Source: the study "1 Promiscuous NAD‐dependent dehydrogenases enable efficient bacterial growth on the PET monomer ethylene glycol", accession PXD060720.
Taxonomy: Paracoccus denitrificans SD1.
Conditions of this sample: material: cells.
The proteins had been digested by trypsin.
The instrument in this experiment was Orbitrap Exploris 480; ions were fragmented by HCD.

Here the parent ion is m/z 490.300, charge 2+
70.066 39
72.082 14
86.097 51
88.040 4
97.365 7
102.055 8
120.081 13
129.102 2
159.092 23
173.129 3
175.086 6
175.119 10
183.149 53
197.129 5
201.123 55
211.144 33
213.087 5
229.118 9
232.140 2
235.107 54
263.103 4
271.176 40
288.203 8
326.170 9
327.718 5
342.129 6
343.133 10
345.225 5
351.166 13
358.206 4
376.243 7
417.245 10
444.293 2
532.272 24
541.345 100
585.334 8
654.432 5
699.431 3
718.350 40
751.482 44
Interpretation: DLPLPVIGR, 99%
Molecular formula: C45H78N12O12
Theoretical neutral mass: 978.5862 Da
Share of listed intensity explained: 66%
Bond coverage: 7 of 8
Residues whose order the peaks leave open: D1-L2
Identified fragments:
70.07	Imm-P
72.08	Imm-V
86.10	Imm-L/I
88.04	a1
175.12	y1
183.15	int. LP-CO
197.13	int. PV
201.12	a2
211.14	int. LP
229.12	b2
232.14	y2
271.18	y5^2
326.17	b3
327.72	y6^2
345.23	y3
376.24	y7^2
444.29	y4
541.35	y5
654.43	y6
751.48	y7